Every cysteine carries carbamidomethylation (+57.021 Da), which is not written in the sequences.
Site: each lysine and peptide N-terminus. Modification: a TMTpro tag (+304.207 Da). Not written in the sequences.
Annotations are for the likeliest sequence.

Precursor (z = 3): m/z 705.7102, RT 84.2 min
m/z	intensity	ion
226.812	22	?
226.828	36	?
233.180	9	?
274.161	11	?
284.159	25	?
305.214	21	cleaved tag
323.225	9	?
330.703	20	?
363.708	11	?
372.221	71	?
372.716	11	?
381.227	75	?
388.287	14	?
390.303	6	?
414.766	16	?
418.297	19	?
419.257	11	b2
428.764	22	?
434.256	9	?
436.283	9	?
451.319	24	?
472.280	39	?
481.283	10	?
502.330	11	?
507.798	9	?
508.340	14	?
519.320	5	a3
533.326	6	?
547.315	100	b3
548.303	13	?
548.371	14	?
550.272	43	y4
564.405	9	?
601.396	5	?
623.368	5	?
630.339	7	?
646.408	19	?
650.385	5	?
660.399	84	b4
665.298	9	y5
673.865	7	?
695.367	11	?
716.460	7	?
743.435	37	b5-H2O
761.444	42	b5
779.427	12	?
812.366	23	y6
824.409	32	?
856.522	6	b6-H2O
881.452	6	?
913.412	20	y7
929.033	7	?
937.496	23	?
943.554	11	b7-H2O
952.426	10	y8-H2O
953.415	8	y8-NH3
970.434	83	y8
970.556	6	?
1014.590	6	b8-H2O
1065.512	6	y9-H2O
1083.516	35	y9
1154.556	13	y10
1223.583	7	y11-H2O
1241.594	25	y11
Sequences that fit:
1) GGQITLSALGTFDNFNR (0.99)
Precursor mass error: +0.3 ppm; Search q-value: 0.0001; Residues the ladder does not order: G1-G2, N14-R17

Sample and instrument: The protein sample was treated with trypsin for digestion. Spectra from Orbitrap Fusion Lumos.